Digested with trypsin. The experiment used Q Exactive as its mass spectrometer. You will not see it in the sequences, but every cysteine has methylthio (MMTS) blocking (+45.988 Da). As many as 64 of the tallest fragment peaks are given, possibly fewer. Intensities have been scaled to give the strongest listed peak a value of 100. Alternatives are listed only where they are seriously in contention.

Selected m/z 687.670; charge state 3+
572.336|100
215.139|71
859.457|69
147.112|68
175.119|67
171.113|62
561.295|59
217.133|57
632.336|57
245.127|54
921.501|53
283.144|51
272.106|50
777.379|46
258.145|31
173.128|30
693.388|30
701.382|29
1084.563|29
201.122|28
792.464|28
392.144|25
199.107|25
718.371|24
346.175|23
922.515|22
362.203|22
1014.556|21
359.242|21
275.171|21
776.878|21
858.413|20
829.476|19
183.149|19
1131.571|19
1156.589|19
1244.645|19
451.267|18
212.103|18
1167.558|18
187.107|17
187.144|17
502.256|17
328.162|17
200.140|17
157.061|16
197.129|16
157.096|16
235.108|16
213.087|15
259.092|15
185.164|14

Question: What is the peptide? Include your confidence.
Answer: {"TPFYFDEFNAKEPLSQK": "99%"}

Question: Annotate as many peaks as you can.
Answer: 147.11 (y1) | 171.11 (a2) | 199.11 (b2) | 258.15 (y2-NH3) | 275.17 (y2) | 328.16 (b3-H2O) | 346.18 (b3) | 362.20 (y3) | 392.14 (int. FDE) | 572.34 (y5) | 701.38 (y6) | 776.88 (y13(2+)) | 829.48 (y7) | 858.41 (y14(2+)) | 1014.56 (y9)